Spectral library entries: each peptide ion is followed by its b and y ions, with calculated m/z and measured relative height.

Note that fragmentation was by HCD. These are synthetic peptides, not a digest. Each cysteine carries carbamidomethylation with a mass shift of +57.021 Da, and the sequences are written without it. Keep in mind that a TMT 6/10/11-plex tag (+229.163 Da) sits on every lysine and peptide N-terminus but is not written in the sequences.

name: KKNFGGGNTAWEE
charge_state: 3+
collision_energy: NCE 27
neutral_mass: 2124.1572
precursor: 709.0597
ions:
  148.060: 7  # y1
  277.103: 8  # y2
  463.182: 9  # y3
  529.868: 1  # b3++
  603.402: 2  # b4++
  631.913: 1  # b5++
  688.935: 2  # b7++
  745.956: 10  # b8++
  796.480: 28  # b9++
  831.998: 100  # b10++
  925.038: 29  # b11++
  989.559: 6  # b12++

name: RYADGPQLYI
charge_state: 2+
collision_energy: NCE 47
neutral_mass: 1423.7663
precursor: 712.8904
ions:
  132.102: 10  # y1
  295.165: 13  # y2
  386.271: 27  # b1
  396.714: 53  # b5++
  445.240: 70  # b6++
  509.269: 42  # b7++
  549.335: 5  # b2
  620.372: 13  # b3
  735.399: 100  # b4
  792.420: 30  # b5
  889.473: 12  # b6
  1017.531: 15  # b7

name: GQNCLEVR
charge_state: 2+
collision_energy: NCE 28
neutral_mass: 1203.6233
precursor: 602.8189
ions:
  175.119: 30  # y1
  274.187: 100  # y2
  287.192: 4  # b1
  415.250: 3  # b2
  516.314: 3  # y4
  529.293: 2  # b3
  676.345: 2  # y5
  689.324: 12  # b4
  790.388: 3  # y6
  802.408: 11  # b5
  918.446: 3  # y7
  931.451: 87  # b6
  1030.519: 15  # b7

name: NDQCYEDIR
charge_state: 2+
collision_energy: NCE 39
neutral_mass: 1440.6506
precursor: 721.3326
ions:
  175.119: 23  # y1
  288.203: 100  # y2
  344.213: 7  # b1
  403.230: 4  # y3
  459.240: 21  # b2
  532.273: 1  # y4
  587.299: 8  # b3
  695.336: 1  # y5
  747.329: 10  # b4
  855.367: 1  # y6
  910.393: 4  # b5
  983.425: 5  # y7
  1039.435: 4  # b6
  1098.452: 2  # y8
  1154.462: 18  # b7

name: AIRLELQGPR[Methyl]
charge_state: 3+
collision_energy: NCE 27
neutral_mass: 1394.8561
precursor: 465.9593
ions:
  172.108: 11  # y3++
  189.135: 42  # y1
  285.700: 58  # b3++
  301.207: 19  # b1
  343.209: 65  # y3
  406.763: 73  # b5++
  414.291: 20  # b2
  463.305: 14  # b6++
  471.267: 76  # y4
  527.335: 33  # b7++
  548.335: 15  # y9++
  555.845: 60  # b8++
  584.352: 100  # y5
  604.372: 32  # b9++
  713.394: 19  # y6
  826.478: 24  # y7

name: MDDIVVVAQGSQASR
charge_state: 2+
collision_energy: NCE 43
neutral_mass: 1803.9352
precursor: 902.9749
ions:
  175.119: 21  # y1
  262.151: 4  # y2
  361.211: 10  # b1
  461.247: 3  # y4
  476.238: 27  # b2
  548.279: 3  # y5
  591.265: 100  # b3
  605.300: 5  # y6
  704.349: 32  # b4
  733.359: 3  # y7
  803.417: 38  # b5
  804.396: 13  # y8
  902.485: 21  # b6
  903.464: 14  # y9
  1001.554: 5  # b7
  1002.533: 6  # y10
  1072.591: 2  # b8
  1101.601: 5  # y11
  1214.685: 8  # y12
  1329.712: 4  # y13
  1444.739: 1  # y14

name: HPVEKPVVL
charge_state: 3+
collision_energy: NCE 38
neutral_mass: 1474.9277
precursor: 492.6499
ions:
  132.102: 7  # y1
  184.118: 4  # b1++
  231.170: 16  # y2
  232.645: 4  # b2++
  282.179: 14  # b3++
  346.700: 22  # b4++
  367.229: 100  # b1
  427.292: 3  # y4
  464.282: 2  # b2
  525.329: 67  # b5++
  563.350: 3  # b3
  573.855: 4  # b6++
  623.390: 15  # b7++
  672.924: 2  # b8++
  692.393: 5  # b4
  784.549: 2  # y5
  913.592: 2  # y6

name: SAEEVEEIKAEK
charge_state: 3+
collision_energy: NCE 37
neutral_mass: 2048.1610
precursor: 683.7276
ions:
  317.202: 54  # b1
  376.276: 85  # y1
  388.239: 32  # b2
  467.310: 42  # y4++
  505.318: 48  # y2
  517.282: 60  # b3
  523.852: 88  # y5++
  576.355: 100  # y3
  588.374: 61  # y6++
  646.325: 99  # b4
  652.895: 31  # y7++
  702.429: 47  # y8++
  737.414: 73  # b9++
  745.393: 52  # b5
  766.950: 35  # y9++
  772.932: 28  # b10++
  831.472: 34  # y10++
  837.454: 45  # b11++
  866.990: 45  # y11++
  874.436: 64  # b6
  933.613: 36  # y4
  1003.478: 78  # b7
  1046.697: 12  # y5
  1116.562: 34  # b8
  1175.740: 12  # y6
  1304.783: 15  # y7
  1403.851: 5  # y8
  1532.894: 2  # y9
  1661.936: 3  # y10

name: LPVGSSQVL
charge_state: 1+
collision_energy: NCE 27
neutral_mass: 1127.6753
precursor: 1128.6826
ions:
  343.254: 49  # b1
  440.307: 4  # b2
  539.375: 27  # b3
  590.314: 2  # y6
  596.397: 11  # b4
  683.429: 15  # b5
  770.461: 13  # b6
  786.436: 100  # y8
  898.520: 36  # b7
  997.588: 59  # b8

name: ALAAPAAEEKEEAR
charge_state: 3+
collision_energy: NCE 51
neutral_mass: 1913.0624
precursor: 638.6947
ions:
  175.119: 50  # y1
  246.156: 48  # y2
  301.207: 100  # b1
  375.199: 11  # y3
  414.291: 80  # b2
  485.328: 80  # b3
  504.241: 4  # y4
  556.366: 51  # b4
  653.418: 2  # b5
  724.456: 4  # b6
  795.493: 1  # b7
  861.499: 2  # y5
  1358.711: 2  # y10

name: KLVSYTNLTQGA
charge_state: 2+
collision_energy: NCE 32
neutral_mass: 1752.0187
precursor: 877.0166
ions:
  147.076: 1  # y2
  275.135: 6  # y3
  376.183: 5  # y4
  575.865: 29  # b6++
  587.428: 10  # b1
  632.887: 100  # b7++
  689.429: 43  # b8++
  700.512: 7  # b2
  739.953: 27  # b9++
  799.581: 10  # b3
  803.982: 9  # b10++
  832.493: 4  # b11++
  886.613: 7  # b4
  1049.676: 5  # b5
  1150.724: 5  # b6
  1264.767: 13  # b7
  1377.851: 5  # b8
  1478.898: 3  # b9